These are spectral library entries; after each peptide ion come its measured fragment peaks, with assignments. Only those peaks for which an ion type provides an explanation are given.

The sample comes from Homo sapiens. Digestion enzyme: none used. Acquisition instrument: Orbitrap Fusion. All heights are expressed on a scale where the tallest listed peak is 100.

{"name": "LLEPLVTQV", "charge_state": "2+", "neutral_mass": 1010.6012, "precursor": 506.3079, "msms": [[86.096, 100, "immonium L/I"], [199.181, 74, "a2+"], [227.176, 64, "b2+"], [228.134, 6, "y2-H2O+"], [347.193, 19, "y3+"], [566.355, 6, "b5+"], [656.398, 10, "y6+"], [665.423, 33, "b6+"], [876.520, 7, "b8-H2O+"], [894.527, 18, "b8+"]]}
Conf.: 98%

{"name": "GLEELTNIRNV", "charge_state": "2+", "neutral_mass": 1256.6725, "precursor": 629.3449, "msms": [[102.055, 2, "immonium E"], [118.086, 2, "y1+"], [143.118, 10, "a2+"], [171.112, 6, "b2+"], [232.129, 2, "y2+"], [300.155, 2, "b3+"], [388.230, 5, "y3+"], [429.201, 2, "b4+"], [501.313, 4, "y4+"], [542.282, 2, "b5+"], [544.291, 2, "y9++"], [615.356, 5, "y5+"], [643.327, 2, "b6+"], [716.406, 17, "y6+"], [829.488, 9, "y7+"], [853.436, 2, "b8-NH3+"], [870.457, 4, "b8+"], [958.532, 11, "y8+"], [1026.557, 6, "b9+"], [1087.578, 6, "y9+"], [1257.684, 100, "prec+"]]}
Conf.: 99%

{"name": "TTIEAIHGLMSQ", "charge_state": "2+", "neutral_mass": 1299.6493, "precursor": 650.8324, "msms": [[110.071, 47, "immonium H"], [130.049, 15, "y1-NH3+"], [147.076, 27, "y1+"], [175.107, 22, "a2+"], [185.091, 10, "b2-H2O+"], [203.102, 24, "b2+"], [217.082, 12, "y2-NH3+"], [234.108, 61, "y2+"], [298.176, 19, "b3-H2O+"], [308.172, 14, "internal IHG"], [365.148, 13, "y3+"], [498.257, 9, "b5-H2O+"], [516.267, 8, "b5+"], [535.253, 9, "y5+"], [549.785, 16, "y10++"], [641.832, 30, "prec-H2O++"], [642.325, 10, "prec-NH3++"], [672.314, 23, "y6+"], [766.410, 11, "b7+"], [785.397, 9, "y7+"], [823.431, 10, "b8+"], [856.431, 23, "y8+"], [936.517, 58, "b9+"], [967.468, 10, "y9-H2O+"], [985.477, 48, "y9+"], [1067.553, 100, "b10+"], [1098.558, 57, "y10+"], [1136.570, 9, "b11-H2O+"], [1154.586, 36, "b11+"]]}
Conf.: 99%

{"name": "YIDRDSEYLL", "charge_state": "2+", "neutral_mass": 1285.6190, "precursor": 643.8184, "msms": [[102.055, 2, "immonium E"], [132.101, 6, "y1+"], [136.075, 18, "immonium Y"], [227.174, 1, "y2-H2O+"], [245.185, 7, "y2+"], [249.159, 5, "a2+"], [277.155, 2, "b2+"], [569.267, 3, "b9-H2O++"], [634.811, 4, "prec-H2O++"], [722.347, 3, "a6+"], [750.342, 2, "b6+"], [851.390, 16, "a7+"], [879.385, 44, "b7+"], [992.468, 3, "y8-H2O+"], [1010.472, 4, "y8+"], [1014.452, 15, "a8+"], [1042.448, 82, "b8+"], [1127.540, 20, "a9+"], [1155.532, 54, "b9+"], [1286.628, 100, "prec+"]]}
Conf.: 99%

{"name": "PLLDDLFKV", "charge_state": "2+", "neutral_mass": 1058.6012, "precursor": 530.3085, "msms": [[84.082, 2, "immonium K-NH3"], [86.097, 6, "immonium L/I"], [120.082, 3, "immonium F"], [183.151, 8, "a2+"], [211.146, 4, "b2+"], [246.184, 2, "y2+"], [344.149, 3, "internal LDD"], [439.260, 1, "b4+"], [554.289, 3, "b5+"], [621.361, 1, "y5+"], [667.373, 1, "b6+"], [849.482, 7, "y7+"], [962.566, 3, "y8+"], [1059.621, 100, "prec+"]]}
Conf.: 99%

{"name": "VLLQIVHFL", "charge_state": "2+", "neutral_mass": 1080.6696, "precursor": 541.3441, "msms": [[86.097, 26, "immonium L/I"], [101.071, 1, "immonium Q"], [110.072, 5, "immonium H"], [120.082, 7, "immonium F"], [185.166, 19, "a2+"], [213.161, 19, "b2+"], [237.136, 4, "internal VH"], [242.152, 10, "internal LQ"], [257.141, 3, "internal HF-CO"], [279.172, 3, "y2+"], [285.137, 6, "internal HF"], [326.246, 4, "b3+"], [341.220, 2, "internal QIV"], [350.220, 2, "internal IVH"], [355.235, 3, "internal LLQ"], [384.205, 2, "internal VHF"], [416.233, 14, "y3+"], [435.271, 7, "y7++"], [454.305, 3, "b4+"], [515.304, 8, "y4+"], [567.385, 4, "b5+"], [628.386, 11, "y5+"], [739.424, 6, "y6-NH3+"], [756.447, 13, "y6+"], [803.520, 4, "b7+"], [869.531, 37, "y7+"], [982.618, 5, "y8+"], [1081.686, 100, "prec+"]]}
Conf.: 99%